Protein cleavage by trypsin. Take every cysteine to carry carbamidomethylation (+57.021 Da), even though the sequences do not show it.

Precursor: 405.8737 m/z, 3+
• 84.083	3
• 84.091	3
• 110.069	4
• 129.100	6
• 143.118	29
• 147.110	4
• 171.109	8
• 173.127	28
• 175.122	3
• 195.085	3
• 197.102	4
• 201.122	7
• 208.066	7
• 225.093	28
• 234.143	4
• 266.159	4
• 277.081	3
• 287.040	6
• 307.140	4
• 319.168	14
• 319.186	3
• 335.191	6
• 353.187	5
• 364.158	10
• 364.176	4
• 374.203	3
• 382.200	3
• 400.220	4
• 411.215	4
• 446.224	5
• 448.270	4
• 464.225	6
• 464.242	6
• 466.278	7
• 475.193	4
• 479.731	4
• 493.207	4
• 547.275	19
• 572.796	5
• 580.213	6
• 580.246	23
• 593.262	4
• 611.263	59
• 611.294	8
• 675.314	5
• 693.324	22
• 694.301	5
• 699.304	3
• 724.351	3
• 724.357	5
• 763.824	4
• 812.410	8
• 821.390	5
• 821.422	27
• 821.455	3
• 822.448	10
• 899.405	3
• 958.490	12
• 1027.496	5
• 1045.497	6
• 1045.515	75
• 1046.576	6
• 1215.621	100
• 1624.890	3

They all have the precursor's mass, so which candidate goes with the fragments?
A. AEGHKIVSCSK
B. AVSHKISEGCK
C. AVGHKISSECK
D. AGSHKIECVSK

B, sequence AVSHKISEGCK. Match counts for b and y ions: 5 for A, 11 for B, 5 for C and 3 for D.

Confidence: 0.99
Assigned peaks: 110.069 [imm. H]; 143.118 [a2]; 147.110 [y1]; 171.109 [b2]; 307.140 [y2]; 382.200 [y10^3+]; 411.215 [y7^2+]; 466.278 [internal SHKI]; 475.193 [y4-H2O]; 493.207 [y4]; 572.796 [y10^2+]; 580.246 [y5]; 675.314 [y6-H2O]; 693.324 [y6]; 821.422 [y7]; 958.490 [y8]; 1027.496 [y9-H2O]; 1045.515 [y9]; 1215.621 [precursor]